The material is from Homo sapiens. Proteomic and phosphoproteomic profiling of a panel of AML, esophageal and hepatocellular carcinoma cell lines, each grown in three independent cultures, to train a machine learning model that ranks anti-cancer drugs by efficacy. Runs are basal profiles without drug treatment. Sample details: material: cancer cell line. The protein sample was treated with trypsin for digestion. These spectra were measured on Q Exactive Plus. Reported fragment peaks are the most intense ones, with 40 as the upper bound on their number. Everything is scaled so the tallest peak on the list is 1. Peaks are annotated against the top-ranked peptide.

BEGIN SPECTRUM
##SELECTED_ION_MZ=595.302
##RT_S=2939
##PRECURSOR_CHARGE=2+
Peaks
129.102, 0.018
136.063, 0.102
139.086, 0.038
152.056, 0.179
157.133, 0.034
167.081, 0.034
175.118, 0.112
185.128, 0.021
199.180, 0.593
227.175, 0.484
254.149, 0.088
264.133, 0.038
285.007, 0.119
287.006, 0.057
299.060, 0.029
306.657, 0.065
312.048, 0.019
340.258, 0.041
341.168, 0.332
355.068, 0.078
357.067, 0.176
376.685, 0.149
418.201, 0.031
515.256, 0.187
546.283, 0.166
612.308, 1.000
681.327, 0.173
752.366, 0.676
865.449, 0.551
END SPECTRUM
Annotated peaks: int. LA-28 = 157.13, y1 = 175.12, int. LA = 185.13, a2 = 199.18, b2 = 227.18, y5^2 = 306.66, b3 = 340.26, y6-98^2 = 341.17, y7-98^2 = 376.69, y3 = 418.20, y4 = 515.26, y5 = 612.31, y6-98 = 681.33, y7-98 = 752.37, y8-98 = 865.45
Proposed peptides:
- LLLAS[Phospho]PPNER (0.99)
Modified residues: phosphorylation on S5 | Matched intensity: 80% | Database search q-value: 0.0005 | Neutral mass: 1188.589 Da | Residues whose order the peaks leave open: A4-S5, N8-E9